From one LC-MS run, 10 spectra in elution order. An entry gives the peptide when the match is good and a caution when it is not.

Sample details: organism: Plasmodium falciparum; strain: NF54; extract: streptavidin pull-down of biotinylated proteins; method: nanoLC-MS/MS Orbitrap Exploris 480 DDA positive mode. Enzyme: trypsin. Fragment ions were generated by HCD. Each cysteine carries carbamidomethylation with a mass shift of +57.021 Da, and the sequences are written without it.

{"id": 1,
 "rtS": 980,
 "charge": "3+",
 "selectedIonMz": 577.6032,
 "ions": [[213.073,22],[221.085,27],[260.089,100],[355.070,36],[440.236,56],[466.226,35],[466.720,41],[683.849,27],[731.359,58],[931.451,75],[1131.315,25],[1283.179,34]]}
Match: no confident match
Precursor neutral mass: 1729.788 Da

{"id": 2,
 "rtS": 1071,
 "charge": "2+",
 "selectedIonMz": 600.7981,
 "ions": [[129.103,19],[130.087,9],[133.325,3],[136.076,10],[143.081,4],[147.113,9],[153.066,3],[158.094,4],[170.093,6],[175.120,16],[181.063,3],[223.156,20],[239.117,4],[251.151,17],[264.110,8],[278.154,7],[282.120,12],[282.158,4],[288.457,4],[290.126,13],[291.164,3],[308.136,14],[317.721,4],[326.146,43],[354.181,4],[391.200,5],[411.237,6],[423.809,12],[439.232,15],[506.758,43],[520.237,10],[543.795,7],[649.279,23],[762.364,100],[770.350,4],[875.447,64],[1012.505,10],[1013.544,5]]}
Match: unknown
Precursor neutral mass: 1199.582 Da

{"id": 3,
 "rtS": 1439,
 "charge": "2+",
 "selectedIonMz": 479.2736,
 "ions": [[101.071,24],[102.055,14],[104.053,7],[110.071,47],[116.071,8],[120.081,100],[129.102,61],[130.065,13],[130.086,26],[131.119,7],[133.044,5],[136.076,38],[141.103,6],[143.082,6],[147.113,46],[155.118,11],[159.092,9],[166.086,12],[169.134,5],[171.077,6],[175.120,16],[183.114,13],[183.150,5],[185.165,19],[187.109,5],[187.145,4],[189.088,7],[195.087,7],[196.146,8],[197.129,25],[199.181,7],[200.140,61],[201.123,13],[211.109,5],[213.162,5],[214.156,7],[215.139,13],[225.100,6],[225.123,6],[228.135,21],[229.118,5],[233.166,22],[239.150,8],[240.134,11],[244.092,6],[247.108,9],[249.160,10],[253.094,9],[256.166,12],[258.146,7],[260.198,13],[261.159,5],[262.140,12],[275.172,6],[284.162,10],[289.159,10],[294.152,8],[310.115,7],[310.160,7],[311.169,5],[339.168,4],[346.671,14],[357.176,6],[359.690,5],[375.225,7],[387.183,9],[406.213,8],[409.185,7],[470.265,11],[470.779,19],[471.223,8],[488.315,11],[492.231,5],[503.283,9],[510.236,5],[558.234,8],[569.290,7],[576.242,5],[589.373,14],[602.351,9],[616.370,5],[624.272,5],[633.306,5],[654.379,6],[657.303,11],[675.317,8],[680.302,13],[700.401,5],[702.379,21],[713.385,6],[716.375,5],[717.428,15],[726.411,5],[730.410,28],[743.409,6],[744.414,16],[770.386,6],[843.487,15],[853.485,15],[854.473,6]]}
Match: NININEIK 90%
Intensity explained: 25% | Precursor neutral mass: 956.533 Da
Fragment matches:
- y1 +K, 147.11
- y2 +I, 260.20
- y4 +NE, 503.28
- y5 +I, 616.37
- y6 +N, 730.41
- y7 +I, 843.49
- b2 +NI, 228.14
- y1-H2O, 129.10
- y1-NH3, 130.09
- y6-NH3, 713.39
- b2-NH3, 211.11
- a2, 200.14
- parent-H2O^2, 470.27
- immonium E, 102.06

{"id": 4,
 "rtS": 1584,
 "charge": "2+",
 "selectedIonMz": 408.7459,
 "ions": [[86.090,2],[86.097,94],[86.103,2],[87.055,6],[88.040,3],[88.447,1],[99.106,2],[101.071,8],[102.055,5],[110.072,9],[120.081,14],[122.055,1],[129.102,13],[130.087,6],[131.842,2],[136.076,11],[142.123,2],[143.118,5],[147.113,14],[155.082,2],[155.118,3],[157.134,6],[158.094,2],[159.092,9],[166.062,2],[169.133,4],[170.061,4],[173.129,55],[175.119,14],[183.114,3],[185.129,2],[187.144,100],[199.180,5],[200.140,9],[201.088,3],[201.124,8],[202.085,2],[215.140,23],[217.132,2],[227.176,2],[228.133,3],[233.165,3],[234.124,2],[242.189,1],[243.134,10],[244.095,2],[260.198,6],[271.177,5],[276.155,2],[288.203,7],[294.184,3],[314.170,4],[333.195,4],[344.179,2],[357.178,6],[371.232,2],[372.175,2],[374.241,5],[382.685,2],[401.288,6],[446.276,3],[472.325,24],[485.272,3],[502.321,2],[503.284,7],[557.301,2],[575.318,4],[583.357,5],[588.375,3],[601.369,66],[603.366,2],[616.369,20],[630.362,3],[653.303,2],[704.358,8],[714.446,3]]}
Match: SILENIK 70%; else SLLENLK 15%
I/L variants: identical fragment masses.
Precursor neutral mass: 815.477 Da
Fragment matches (first sequence):
- y1 +K, 147.11
- y2 +I, 260.20
- y3 +N, 374.24
- y4 +E, 503.28
- y5 +L, 616.37
- b2 +SI, 201.12
- b5 +LEN, 557.30
- y1-H2O, 129.10
- y1-NH3, 130.09
- y2-H2O, 242.19
- y4-H2O, 485.27
- b2-H2O, 183.11
- a2, 173.13
- internal-LEN, 357.18
- immonium L/I, 86.10
- immonium N, 87.06
- immonium E, 102.06

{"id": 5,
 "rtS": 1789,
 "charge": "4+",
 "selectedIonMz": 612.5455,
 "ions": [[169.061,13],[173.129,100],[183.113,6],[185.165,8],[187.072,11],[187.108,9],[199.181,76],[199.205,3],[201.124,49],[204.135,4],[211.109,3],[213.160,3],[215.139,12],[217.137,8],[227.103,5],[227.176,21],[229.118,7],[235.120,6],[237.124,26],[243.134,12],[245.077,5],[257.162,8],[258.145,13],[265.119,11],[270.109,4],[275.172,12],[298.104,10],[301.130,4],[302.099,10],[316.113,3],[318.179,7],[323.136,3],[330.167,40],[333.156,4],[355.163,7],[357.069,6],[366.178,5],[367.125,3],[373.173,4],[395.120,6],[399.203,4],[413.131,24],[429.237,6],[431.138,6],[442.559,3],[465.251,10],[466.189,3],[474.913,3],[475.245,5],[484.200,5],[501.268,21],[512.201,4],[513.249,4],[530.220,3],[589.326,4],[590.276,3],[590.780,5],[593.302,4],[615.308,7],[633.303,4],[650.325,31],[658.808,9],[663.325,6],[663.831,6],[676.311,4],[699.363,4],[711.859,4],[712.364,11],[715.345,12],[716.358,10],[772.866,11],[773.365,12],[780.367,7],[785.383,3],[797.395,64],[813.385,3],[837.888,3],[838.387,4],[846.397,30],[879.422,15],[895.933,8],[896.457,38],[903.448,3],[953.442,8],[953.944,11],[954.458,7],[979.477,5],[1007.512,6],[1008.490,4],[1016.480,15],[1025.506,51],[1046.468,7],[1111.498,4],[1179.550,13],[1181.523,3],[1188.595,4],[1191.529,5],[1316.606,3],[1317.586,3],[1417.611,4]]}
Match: IIEGEDVFDLHYHYTNPEQK 99%
Intensity explained: 34% | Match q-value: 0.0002 | Precursor neutral mass: 2446.153 Da
Fragment matches:
- y2 +QK, 275.17
- y4 +PE, 501.27
- y5 +N, 615.31
- y6 +T, 716.36
- y7 +Y, 879.42
- y8 +H, 1016.48
- y9 +Y, 1179.55
- y9^2, 590.28
- y10 +H, 1316.61
- y10^2, 658.81
- y11^2 +L, 715.35
- y12^2 +D, 772.87
- y13^2 +F, 846.40
- y14^2 +V, 895.93
- y15^2 +D, 953.44
- y17^2 +GE, 1046.47
- b2 +II, 227.18
- b8, 903.45
- y2-H2O, 257.16
- y2-NH3, 258.15
- y13-NH3^2, 837.89
- a2, 199.18
- internal-EGE-H2O, 298.10
- internal-GED, 302.10
- internal-EGE, 316.11
- internal-PEQ, 355.16
- internal-DLH, 366.18
- internal-EGED, 431.14
- internal-FDLH, 513.25
- y12^2 M+1, 773.37
- y13-NH3^2 M+1, 838.39
- y15^2 M+1, 953.94

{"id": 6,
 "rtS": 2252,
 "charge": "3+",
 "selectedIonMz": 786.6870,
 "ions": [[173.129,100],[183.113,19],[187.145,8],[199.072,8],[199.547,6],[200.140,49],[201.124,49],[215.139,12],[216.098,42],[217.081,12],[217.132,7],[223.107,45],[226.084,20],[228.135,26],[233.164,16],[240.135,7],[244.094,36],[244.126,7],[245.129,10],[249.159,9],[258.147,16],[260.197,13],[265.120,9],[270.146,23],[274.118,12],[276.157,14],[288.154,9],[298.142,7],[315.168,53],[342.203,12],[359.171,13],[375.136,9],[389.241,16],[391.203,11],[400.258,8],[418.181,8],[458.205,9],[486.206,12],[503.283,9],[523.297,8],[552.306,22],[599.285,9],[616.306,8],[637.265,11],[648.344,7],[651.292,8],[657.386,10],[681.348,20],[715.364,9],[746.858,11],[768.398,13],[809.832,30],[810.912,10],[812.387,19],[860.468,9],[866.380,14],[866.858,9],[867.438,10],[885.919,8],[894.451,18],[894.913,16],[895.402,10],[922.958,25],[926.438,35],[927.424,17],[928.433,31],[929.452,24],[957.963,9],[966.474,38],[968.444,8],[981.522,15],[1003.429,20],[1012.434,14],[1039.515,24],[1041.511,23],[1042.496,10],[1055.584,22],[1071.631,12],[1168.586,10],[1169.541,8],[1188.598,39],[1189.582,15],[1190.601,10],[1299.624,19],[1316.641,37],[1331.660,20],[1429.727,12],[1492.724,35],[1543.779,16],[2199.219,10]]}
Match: NEMDDKFFYELNMEYIEK 99%
Intensity explained: 17% | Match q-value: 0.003 | Precursor neutral mass: 2357.039 Da
Fragment matches:
- y2 +EK, 276.16
- y3 +I, 389.24
- y4 +Y, 552.31
- y5 +E, 681.35
- y6 +M, 812.39
- y7 +N, 926.44
- y8 +L, 1039.52
- b2 +NE, 244.09
- b3 +M, 375.14
- y2-H2O, 258.15
- b2-H2O, 226.08
- a2, 216.10

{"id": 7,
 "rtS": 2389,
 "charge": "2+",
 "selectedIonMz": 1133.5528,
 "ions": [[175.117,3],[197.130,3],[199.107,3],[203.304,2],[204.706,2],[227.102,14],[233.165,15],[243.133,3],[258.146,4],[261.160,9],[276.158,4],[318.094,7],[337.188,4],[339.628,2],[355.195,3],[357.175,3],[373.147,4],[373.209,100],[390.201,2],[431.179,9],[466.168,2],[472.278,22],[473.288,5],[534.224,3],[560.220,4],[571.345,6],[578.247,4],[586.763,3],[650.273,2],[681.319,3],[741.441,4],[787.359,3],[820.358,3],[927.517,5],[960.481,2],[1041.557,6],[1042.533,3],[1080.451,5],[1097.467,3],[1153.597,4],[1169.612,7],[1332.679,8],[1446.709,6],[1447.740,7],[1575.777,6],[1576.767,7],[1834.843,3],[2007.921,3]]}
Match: no peptide assigned
Precursor neutral mass: 2265.091 Da

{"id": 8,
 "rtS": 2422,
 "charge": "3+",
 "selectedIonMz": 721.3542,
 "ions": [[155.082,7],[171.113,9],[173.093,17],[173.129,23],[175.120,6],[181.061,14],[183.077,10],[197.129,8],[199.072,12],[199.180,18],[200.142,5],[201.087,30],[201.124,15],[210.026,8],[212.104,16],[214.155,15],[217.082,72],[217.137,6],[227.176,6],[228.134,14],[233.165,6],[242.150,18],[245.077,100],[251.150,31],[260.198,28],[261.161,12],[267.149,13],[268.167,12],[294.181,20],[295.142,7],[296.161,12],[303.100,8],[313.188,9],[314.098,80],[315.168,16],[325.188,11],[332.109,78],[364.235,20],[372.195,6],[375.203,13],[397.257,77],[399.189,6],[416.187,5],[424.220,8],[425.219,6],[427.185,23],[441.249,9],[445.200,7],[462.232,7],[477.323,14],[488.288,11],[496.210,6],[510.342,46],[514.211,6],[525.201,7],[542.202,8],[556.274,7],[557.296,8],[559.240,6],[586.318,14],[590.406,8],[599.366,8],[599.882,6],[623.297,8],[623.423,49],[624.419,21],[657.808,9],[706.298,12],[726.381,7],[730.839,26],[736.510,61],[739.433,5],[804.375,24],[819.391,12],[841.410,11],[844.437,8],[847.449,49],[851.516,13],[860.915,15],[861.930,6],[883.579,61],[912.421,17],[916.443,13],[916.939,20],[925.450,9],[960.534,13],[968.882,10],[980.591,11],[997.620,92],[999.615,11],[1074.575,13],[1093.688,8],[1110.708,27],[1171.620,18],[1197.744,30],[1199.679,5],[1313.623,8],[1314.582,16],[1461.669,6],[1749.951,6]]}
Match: EAIQIFFDDNKDAVDFFK 90%
Intensity explained: 11% | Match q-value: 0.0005 | Precursor neutral mass: 2161.041 Da
Fragment matches:
- y2 +FK, 294.18
- y3 +F, 441.25
- y4 +D, 556.27
- y6 +AV, 726.38
- y7 +D, 841.41
- y12^2, 730.84
- y13^2 +F, 804.38
- y14^2 +I, 860.92
- b2 +EA, 201.09
- b2-H2O, 183.08
- b3-H2O, 296.16
- b4-H2O, 424.22
- a2, 173.09
Probably co-isolated: DESLNFLLIHLK [z=2] - b2 245.08, y2 260.20, b3 332.11, y3 397.26, y4 510.34, b5 559.24, y5 623.42, y6 736.51, b7 819.39, y7 883.58, y8 997.62, y9 1110.71

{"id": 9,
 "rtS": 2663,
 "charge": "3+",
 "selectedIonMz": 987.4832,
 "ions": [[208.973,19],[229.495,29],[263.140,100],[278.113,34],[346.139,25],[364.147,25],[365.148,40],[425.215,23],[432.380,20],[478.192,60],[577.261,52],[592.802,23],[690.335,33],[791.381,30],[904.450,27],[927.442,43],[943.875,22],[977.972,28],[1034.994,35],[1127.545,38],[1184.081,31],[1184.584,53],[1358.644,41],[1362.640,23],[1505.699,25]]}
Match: none found
Precursor neutral mass: 2959.428 Da

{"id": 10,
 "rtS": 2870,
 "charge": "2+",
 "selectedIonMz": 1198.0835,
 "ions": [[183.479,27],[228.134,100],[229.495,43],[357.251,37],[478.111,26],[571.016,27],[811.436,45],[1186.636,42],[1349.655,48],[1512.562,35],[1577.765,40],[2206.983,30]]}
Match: INLSECTDIYDFIGSYFPIK 90%
Intensity explained: 62% | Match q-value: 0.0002 | Precursor neutral mass: 2394.152 Da
Fragment matches:
- y3 +PIK, 357.25
- y7, 811.44
- y10 +DFI, 1186.64
- y11 +Y, 1349.66
- y13 +DI, 1577.77
- b2 +IN, 228.13